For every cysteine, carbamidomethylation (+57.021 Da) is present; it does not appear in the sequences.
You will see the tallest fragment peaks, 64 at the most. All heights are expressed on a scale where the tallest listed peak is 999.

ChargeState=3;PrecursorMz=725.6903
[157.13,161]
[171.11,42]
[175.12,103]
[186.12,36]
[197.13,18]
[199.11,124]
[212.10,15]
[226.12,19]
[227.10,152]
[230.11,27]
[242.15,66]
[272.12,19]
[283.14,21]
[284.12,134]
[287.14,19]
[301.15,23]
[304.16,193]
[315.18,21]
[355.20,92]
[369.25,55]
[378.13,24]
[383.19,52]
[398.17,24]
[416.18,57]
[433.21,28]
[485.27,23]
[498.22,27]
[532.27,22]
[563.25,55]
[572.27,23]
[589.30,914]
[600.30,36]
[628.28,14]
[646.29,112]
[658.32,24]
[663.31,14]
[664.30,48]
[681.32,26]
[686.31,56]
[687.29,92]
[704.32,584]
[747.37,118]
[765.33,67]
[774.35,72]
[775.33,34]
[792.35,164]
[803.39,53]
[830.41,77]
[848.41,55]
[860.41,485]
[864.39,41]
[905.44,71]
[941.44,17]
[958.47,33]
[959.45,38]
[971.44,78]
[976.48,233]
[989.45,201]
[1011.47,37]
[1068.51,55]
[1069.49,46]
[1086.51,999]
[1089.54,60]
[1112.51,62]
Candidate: AIGKDDFTQIPEGVN(deam)GVEER (confident)
Molecular formula: C93H147N25O35
Mass error: -0.0 ppm
Explained intensity: 82%
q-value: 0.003
Residues the ladder does not order: A1-G3, K4-D5
Fragment ions:
157.13	a_2
171.11	internal-IG
175.12	y_1
186.12	internal-GK
199.11	internal-PE-CO
212.10	internal-TQ-H2O
227.10	internal-PE
230.11	internal-TQ
242.15	b_3
272.12	internal-GVN(deam)
284.12	internal-PEG
287.14	y_2-NH3
301.15	internal-GKD
304.16	y_2
378.13	internal-DDF
383.19	internal-PEGV
416.18	y_3-NH3
433.21	y_3
485.27	b_5
498.22	internal-PEGVN(deam)
532.27	y_4
572.27	y_5-NH3
589.30	y_5
600.30	b_6
686.31	y_6-H2O
687.29	y_6-NH3
704.32	y_6
747.37	b_7
803.39	y_7
830.41	b_8-H2O
848.41	b_8
860.41	y_8
958.47	b_9-H2O
959.45	b_9-NH3
971.44	y_9-H2O
976.48	b_9
989.45	y_9
1069.49	y_10-NH3
1086.51	y_10

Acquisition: The protein sample was treated with trypsin for digestion. Measurements were performed with Q Exactive as the instrument.